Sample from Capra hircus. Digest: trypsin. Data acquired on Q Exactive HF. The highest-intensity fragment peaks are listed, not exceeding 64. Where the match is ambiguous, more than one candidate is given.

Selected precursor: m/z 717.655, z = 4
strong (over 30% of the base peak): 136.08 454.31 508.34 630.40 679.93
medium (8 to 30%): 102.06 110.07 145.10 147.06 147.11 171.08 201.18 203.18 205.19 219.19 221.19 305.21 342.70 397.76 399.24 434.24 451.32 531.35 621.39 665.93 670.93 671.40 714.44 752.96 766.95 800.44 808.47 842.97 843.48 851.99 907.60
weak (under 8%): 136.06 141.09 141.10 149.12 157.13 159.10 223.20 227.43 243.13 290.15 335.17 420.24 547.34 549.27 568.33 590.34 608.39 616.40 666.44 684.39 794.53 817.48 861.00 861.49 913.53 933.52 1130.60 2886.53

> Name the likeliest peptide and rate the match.
(+304.21)-GK(+304.21)LPGPTVC(+71.04)TSYALEYGK(+304.21) 0.90

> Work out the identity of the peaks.
102.06: Imm-E, 136.08: Imm-Y, 243.13: LE internal, 305.21: tag ion, 397.76: b2++, 451.32: y1+, 454.31: b3++, 508.34: y2+, 531.35: b5++, 621.39: b7-H2O++, 630.40: b7++, 670.93: b8-H2O++, 671.40: y3+, 679.93: b8++, 766.95: b9++, 794.53: b2+, 800.44: y4+, 808.47: b10-H2O++, 817.48: b10++, 851.99: b11-H2O++, 861.00: b11++, 907.60: b3+, 913.53: y5+, 933.52: b12-H2O++, 1130.60: y7-NH3+